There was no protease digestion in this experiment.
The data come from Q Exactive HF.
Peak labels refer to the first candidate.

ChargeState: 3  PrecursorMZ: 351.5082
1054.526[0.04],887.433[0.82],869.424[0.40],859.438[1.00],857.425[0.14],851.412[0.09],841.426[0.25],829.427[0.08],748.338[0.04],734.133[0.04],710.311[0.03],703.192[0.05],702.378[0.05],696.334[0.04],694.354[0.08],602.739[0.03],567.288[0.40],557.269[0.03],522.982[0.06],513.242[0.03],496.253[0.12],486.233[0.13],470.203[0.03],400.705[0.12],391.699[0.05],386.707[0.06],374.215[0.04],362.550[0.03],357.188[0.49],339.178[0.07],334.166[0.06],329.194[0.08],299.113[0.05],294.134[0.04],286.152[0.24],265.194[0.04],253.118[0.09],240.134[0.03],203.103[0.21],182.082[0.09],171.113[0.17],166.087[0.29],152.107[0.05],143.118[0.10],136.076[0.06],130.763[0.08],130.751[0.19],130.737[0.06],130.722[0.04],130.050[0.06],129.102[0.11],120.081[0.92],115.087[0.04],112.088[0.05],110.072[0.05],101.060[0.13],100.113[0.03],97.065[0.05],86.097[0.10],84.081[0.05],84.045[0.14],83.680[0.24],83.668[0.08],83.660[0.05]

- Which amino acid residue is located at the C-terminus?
  F (phenylalanine).

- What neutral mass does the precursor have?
  Using (m/z − 1.00728) × 3, the mass is 1051.503 Da.

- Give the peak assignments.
  y1 (166.09) | y2 (253.12) | y4 (496.25) | y5 (567.29) | y6 (696.33) | b2 (286.15) | b3 (357.19) | b4 (486.23) | b5 (557.27) | b7++ (400.71) | b8 (887.43) | b3-H2O (339.18) | b7-H2O++ (391.70) | b8-H2O (869.42) | a3 (329.19) | a8 (859.44) | E-H2O immonium (84.05) | R-NH3 immonium (112.09) | F immonium (120.08)

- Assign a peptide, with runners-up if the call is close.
  REAEARSSF
Conf.: 99%

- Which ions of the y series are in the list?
  y1, y2, y4, y5 and y6.

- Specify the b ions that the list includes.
  b2, b3, b4, b5, b7 and b8.

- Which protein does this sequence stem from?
  Trinucleotide repeat-containing gene 18 protein (TNRC18, O15417), residues 1805 to 1813.